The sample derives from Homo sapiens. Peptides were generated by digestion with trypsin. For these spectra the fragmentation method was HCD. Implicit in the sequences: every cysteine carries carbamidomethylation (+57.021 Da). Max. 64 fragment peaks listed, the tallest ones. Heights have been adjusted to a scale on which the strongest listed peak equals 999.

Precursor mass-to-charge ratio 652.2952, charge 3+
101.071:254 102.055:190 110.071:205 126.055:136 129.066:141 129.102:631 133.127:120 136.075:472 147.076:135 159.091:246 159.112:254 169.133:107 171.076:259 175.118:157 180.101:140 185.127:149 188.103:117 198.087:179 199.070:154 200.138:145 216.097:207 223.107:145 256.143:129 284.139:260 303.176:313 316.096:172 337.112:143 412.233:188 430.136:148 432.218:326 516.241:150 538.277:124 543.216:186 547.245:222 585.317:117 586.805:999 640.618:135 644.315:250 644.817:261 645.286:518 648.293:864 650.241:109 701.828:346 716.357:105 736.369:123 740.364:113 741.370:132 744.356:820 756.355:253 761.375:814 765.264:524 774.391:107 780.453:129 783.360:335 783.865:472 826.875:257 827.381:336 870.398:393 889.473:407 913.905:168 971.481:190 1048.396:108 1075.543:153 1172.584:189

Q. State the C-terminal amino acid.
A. That is arginine (R).

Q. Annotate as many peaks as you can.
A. 101.07 [a1] | 102.06 [Imm-E] | 136.08 [Imm-Y] | 159.09 [Imm-W] | 175.12 [y1] | 188.10 [a2] | 198.09 [b2-H2O] | 199.07 [b2-NH3] | 216.10 [b2] | 256.14 [internal-PW-CO] | 284.14 [internal-PW] | 303.18 [y2] | 412.23 [internal-PWK] | 432.22 [y3] | 538.28 [y8++] | 547.25 [y4] | 586.81 [y9++] | 644.32 [y10++] | 644.82 [y10++ iso1] | 645.29 [b11-H2O++] | 648.29 [y5] | 650.24 [b6-H2O] | 701.83 [y11++] | 744.36 [y6-NH3] | 761.38 [y6] | 765.26 [b7-H2O] | 783.36 [y12++] | 783.87 [y12++ iso1] | 826.88 [y13++] | 827.38 [y13++ iso1] | 870.40 [y14++] | 889.47 [y7] | 913.91 [y15++] | 1048.40 [b9-H2O] | 1075.54 [y8] | 1172.58 [y9]

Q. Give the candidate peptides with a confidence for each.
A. QSSSYDDPWKITDEQR
Estimated probability: 99%
Other possibilities: none found

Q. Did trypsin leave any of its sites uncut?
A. 1; cleavage was missed after K10.

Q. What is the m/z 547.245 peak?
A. mz=547.245; ion=y4; description=the last 4 residues (DEQR), charge 1+